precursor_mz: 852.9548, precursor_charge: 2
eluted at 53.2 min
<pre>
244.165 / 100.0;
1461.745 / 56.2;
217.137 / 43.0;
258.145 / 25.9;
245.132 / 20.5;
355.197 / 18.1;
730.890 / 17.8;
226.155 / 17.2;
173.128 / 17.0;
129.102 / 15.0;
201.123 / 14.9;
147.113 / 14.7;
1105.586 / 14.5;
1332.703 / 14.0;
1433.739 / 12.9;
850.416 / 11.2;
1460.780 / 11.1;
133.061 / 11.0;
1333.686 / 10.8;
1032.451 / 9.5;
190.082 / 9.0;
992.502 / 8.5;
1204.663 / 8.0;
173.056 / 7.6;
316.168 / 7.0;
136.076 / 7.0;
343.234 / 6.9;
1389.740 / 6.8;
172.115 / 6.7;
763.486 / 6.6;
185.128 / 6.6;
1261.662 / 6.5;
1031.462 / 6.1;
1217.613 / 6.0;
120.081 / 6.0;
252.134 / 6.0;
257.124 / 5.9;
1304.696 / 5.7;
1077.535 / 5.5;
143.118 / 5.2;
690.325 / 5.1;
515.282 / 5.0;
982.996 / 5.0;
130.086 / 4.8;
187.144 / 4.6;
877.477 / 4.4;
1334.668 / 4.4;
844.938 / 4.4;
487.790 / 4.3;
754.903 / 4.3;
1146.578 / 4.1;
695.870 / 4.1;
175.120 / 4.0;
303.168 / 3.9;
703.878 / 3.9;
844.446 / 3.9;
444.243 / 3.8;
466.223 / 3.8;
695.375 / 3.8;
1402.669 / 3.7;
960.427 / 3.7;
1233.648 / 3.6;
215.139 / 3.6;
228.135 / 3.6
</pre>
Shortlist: {"MIAGQVLDINLAAEPK + a sodium ion in place of a proton (+21.982 Da) (site open)": 0.90}
Source protein: Heterogeneous nuclear ribonucleoproteins C1/C2 (HNRNPC, P07910)
Fragment ions:
* 129.102 = y1-H2O
* 130.086 = y1-NH3
* 147.113 = y1
* 185.128 = internal-IA
* 217.137 = a2
* 226.155 = y2-H2O
* 228.135 = internal-QV
* 244.165 = y2
* 245.132 = b2
* 257.124 = internal-AGQ
* 316.168 = b3
* 355.197 = y3-H2O
* 444.243 = y4
* 515.282 = y5
* 695.375 = y13++
* 695.870 = y13++ isotope
* 730.890 = y14++
* 844.446 = precursor-NH3++
* 850.416 = b8
* 992.502 = y9
* 1077.535 = b10
* 1105.586 = y10
* 1204.663 = y11
* 1261.662 = b12
* 1304.696 = a13
* 1332.703 = b13
* 1389.740 = y13
* 1433.739 = a14
* 1460.780 = y14
* 1461.745 = b14

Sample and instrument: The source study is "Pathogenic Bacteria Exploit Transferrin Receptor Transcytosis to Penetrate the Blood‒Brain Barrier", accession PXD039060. Biological source: Homo sapiens. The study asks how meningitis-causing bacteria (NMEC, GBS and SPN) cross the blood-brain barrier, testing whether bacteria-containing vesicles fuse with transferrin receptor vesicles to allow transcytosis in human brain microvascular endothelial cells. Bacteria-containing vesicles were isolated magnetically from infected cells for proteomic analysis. Recorded for this sample: strain: HBMEC (human brain microvascular endothelial cells). Enzyme: trypsin. The peptide ions were fragmented by HCD; the mass spectrometer was Q Exactive HF.